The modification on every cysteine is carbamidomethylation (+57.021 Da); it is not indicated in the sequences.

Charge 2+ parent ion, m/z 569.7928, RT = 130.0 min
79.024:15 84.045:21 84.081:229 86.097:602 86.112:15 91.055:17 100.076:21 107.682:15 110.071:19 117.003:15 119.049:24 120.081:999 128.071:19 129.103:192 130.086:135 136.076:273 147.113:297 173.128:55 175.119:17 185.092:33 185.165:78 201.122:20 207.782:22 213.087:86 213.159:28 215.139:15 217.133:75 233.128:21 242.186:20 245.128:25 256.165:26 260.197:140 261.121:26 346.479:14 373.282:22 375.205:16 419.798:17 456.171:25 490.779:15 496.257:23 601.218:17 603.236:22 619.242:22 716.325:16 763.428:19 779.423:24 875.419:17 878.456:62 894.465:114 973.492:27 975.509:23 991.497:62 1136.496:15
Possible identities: {"FP(ox)DENFILK": "70%", "something unlisted": "30%"}
Ion assignments:
84.045 imm. E-H2O
84.081 imm. K-NH3
86.097 imm. L/I
120.081 imm. F
129.103 y1-H2O
130.086 y1-NH3
147.113 y1
233.128 a2
242.186 y2-H2O
260.197 y2
261.121 b2
373.282 y3
375.205 internal-NFI
496.257 y8++
601.218 b5-H2O
619.242 b5
763.428 y6
878.456 y7
973.492 y8-H2O
991.497 y8

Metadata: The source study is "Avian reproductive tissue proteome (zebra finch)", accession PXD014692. Taxonomy: Taeniopygia guttata. Conditions of this sample: run type: fraction series; extract: RIPA buffer protein extract, SDS-PAGE in-gel tryptic digest. The proteins had been digested by trypsin. Spectra were acquired by HCD fragmentation; the instrument was Q Exactive.